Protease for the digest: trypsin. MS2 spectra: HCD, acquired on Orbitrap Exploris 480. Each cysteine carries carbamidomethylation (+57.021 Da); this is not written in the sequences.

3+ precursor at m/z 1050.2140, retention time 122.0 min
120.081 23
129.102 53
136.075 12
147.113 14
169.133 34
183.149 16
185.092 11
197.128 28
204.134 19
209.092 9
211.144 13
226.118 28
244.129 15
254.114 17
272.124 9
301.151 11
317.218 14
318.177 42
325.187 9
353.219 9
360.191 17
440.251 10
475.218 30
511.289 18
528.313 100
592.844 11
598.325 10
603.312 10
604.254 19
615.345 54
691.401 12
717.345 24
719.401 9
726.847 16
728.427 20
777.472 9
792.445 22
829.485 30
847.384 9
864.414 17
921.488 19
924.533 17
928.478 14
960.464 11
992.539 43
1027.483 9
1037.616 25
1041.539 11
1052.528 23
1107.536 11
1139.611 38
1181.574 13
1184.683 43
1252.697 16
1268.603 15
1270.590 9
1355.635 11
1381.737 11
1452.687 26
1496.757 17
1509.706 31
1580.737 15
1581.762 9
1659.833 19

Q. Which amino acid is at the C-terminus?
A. Lysine, i.e. K.

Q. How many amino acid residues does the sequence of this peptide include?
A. The peptide is 30 residues long.

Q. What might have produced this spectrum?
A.
- IKHGDLLFLFPSSLAGPSSEMETSTSVGLK, almost certain

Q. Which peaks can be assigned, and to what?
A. 129.102 (y1-H2O), 1184.683 (b10), 1509.706 (y15), 226.118 (internal AGP), 1452.687 (y14), 1037.616 (b9), 120.081 (Imm-F), 1052.528 (y10), 792.445 (y8), 921.488 (y9), 254.114 (internal PSS-H2O), 924.533 (b8), 726.847 (y14++), 244.129 (internal SVG), 1268.603 (y12), 1580.737 (y16), 147.113 (y1), 317.218 (y3), 1181.574 (y11), 691.401 (y7), 1355.635 (y13), 592.844 (b10++), 272.124 (internal PSS), 719.401 (b13-H2O++)